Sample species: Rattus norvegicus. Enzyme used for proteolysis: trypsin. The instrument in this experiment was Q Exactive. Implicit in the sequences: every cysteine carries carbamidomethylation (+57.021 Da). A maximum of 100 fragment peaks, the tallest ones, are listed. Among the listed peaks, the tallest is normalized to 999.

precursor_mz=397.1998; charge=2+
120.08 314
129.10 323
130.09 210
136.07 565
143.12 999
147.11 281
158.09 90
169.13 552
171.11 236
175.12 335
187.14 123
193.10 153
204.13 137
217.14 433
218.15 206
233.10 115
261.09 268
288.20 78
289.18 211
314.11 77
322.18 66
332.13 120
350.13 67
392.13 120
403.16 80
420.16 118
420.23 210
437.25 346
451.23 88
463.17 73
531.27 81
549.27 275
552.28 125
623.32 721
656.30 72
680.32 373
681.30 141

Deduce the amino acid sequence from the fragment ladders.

The precursor ion at m/z 397.1998 carries charge 2+, so its neutral mass is 792.385 Da.

We read the y series from the C-terminus, starting from water plus a proton (19.018):
y1 147.11: +128.09 = K
y2 218.15: +71.04 = A
y3 289.18: +71.03 = A
y4 420.23: +131.05 = M
y5 549.27: +129.04 = E
y6 680.32: +131.05 = M
Step from the last y ion to MH+: 113.07 = L/I

IMEMAAK, calculated mass 792.387 Da, is the peptide that was matched. Note that the steps do not separate L from I.

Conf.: 0.99
Annotated peaks: y1-H2O at 129.10, y1-NH3 at 130.09, y1 at 147.11, a2 at 217.14, y2 at 218.15, y3 at 289.18, internal EMA-H2O at 314.11, internal EMA at 332.13, internal MEM at 392.13, internal EMAA at 403.16, y4 at 420.23, internal MEMA at 463.17, y5-H2O at 531.27, y5 at 549.27, y6 at 680.32